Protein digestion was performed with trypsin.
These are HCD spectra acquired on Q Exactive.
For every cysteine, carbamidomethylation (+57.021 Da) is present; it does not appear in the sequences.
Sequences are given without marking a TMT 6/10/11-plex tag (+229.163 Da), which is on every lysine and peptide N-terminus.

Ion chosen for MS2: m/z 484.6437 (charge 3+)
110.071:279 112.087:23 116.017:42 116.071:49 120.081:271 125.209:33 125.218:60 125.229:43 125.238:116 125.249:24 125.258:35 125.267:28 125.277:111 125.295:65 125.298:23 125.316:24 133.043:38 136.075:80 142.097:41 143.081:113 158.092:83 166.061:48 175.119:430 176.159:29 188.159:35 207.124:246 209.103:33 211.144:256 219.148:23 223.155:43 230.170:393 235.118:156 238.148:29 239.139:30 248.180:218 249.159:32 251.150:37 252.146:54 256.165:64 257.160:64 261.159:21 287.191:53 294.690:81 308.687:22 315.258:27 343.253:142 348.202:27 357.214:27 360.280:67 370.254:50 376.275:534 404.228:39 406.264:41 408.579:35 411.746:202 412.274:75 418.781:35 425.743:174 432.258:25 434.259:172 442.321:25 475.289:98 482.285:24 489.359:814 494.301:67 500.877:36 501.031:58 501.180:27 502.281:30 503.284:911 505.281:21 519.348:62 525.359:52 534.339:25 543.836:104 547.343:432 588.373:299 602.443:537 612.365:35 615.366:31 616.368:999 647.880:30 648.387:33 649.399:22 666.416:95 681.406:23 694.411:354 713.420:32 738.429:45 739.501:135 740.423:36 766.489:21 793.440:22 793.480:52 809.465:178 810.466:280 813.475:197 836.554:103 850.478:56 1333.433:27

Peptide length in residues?
The peptide has 8 residues.

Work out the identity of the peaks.
376.275 = y1 +K | 489.359 = y2 +L | 602.443 = y3 +L | 739.501 = y4 +H | 370.254 = y4^2+ | 836.554 = y5 +P | 418.781 = y5^2+ | 343.253 = b1 +L | 503.284 = b2 +C | 616.368 = b3 +I | 713.420 = b4 +P | 850.478 = b5 +H | 425.743 = b5^2+ | 482.285 = b6^2+ +L | 315.258 = a1 | 475.289 = a2 | 588.373 = a3 | 207.124 = int PH-CO | 211.144 = int IP | 223.155 = int HL-CO | 235.118 = int PH | 251.150 = int HL | 348.202 = int IPH | 110.071 = imm H | 133.043 = imm C(cam) | 230.170 = tag ion

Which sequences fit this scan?
LCIPHLLK
Reliability: 0.99
Other contenders: nothing close